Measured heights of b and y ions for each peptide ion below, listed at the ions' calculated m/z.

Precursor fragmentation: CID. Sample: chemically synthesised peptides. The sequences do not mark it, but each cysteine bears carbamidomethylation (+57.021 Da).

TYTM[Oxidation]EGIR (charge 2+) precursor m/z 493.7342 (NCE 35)
    [175.119, 60] y1
    [237.637, 40] y4++
    [265.118, 240] b2
    [288.203, 10] y2
    [345.224, 60] y3
    [361.679, 180] y6++
    [366.166, 40] b3
    [443.210, 50] y7++
    [474.267, 70] y4
    [513.201, 20] b4
    [621.302, 100] y5
    [642.244, 30] b5
    [722.350, 999] y6
    [812.349, 60] b7

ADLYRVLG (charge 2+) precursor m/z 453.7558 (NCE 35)
    [187.071, 60] b2
    [189.123, 60] y2
    [288.192, 20] y3
    [300.155, 70] b3
    [359.698, 50] b6++
    [360.724, 240] y6++
    [416.240, 999] b7++
    [418.237, 30] y7++
    [444.293, 330] y4
    [463.219, 10] b4
    [607.356, 240] y5
    [619.320, 50] b5
    [718.388, 180] b6
    [720.440, 170] y6
    [831.472, 10] b7

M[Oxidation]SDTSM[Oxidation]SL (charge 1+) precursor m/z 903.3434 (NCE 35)
    [350.102, 30] b3
    [366.169, 130] y3
    [451.149, 360] b4
    [453.201, 170] y4
    [538.181, 260] b5
    [554.249, 360] y5
    [669.276, 260] y6
    [685.217, 889] b6
    [756.308, 60] y7
    [772.249, 999] b7

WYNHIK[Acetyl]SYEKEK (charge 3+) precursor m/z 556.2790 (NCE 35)
    [202.629, 20] y3++
    [267.150, 10] y4++
    [276.155, 20] y2
    [348.682, 70] y5++
    [350.150, 70] b2
    [357.672, 40] b5++
    [392.198, 60] y6++
    [404.250, 90] y3
    [442.724, 180] b6++
    [464.193, 40] b3
    [477.251, 170] y7++
    [486.240, 20] b7++
    [533.293, 250] y4
    [601.252, 30] b4
    [602.322, 90] y9++
    [632.293, 20] b9++
    [659.344, 999] y10++
    [696.356, 160] y5
    [714.336, 200] b5
    [740.875, 779] y11++
    [760.862, 300] b11++
    [783.388, 370] y6
    [884.441, 40] b6
    [953.494, 40] y7
    [971.473, 30] b7

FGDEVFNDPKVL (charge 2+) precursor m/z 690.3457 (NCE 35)
    [205.097, 10] b2
    [231.170, 50] y2
    [320.124, 120] b3
    [343.198, 10] y6++
    [359.265, 50] y3
    [416.732, 10] y7++
    [449.167, 110] b4
    [456.318, 999] y4
    [466.266, 10] y8++
    [548.235, 250] b5
    [571.345, 150] y5
    [575.264, 70] b10++
    [588.301, 70] y10++
    [616.812, 130] y11++
    [624.798, 460] b11++
    [695.304, 40] b6
    [809.346, 60] b7
    [832.456, 809] y7
    [924.373, 989] b8
    [931.525, 220] y8
    [1021.426, 10] b9
    [1060.567, 70] y9
    [1149.521, 170] b10
    [1175.594, 60] y10
    [1232.616, 40] y11
    [1248.589, 20] b11